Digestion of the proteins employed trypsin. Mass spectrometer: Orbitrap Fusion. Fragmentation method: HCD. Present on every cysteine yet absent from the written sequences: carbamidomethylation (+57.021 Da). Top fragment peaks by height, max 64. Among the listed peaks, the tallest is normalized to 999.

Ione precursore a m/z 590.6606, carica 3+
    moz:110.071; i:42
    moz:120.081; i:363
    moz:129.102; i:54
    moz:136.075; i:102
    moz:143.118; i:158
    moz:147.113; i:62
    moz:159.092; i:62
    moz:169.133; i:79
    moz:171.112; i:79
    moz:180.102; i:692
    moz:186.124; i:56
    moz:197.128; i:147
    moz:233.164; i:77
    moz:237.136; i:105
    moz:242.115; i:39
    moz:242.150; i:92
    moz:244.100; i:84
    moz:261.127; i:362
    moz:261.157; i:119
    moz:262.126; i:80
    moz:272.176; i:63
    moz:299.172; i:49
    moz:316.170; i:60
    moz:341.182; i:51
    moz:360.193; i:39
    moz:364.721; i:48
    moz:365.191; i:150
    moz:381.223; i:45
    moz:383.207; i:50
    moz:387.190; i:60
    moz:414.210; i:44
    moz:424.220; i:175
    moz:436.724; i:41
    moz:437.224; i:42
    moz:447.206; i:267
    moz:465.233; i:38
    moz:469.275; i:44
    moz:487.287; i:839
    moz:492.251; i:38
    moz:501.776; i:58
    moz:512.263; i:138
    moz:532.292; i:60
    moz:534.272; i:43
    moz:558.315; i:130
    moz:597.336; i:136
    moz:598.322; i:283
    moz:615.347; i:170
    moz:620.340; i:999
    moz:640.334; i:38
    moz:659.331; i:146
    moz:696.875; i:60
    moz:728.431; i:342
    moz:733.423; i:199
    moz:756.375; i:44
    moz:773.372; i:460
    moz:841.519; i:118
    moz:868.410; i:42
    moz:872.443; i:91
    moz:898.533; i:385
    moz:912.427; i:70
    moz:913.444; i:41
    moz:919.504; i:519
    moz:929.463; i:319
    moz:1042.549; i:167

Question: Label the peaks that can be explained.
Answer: 147.11 y1 +K; 487.29 y5; 615.35 y6 +Q; 728.43 y7 +I; 364.72 y7^2; 841.52 y8 +L; 898.53 y9 +G; 237.14 b2 +VH; 365.19 b3 +Q; 512.26 b4 +F; 659.33 b5 +F; 773.37 b6 +N; 387.19 b6^2; 872.44 b7 +V; 436.72 b7^2; 929.46 b8 +G; 465.23 b8^2; 1042.55 b9 +L; 129.10 y1-H2O; 469.28 y5-H2O; 597.34 y6-H2O; 598.32 y6-NH3; 299.17 y6-H2O^2; 912.43 b8-NH3; 143.12 int(GL-CO); 171.11 int(GL); 242.12 int(PGS); 242.15 int(IQ); 341.18 int(PGSV); 110.07 imm. H; 120.08 imm. F; 437.22 b7^2 isotope

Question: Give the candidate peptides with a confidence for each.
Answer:
  VHQFFNVGLIQPGSVK: very high, 99%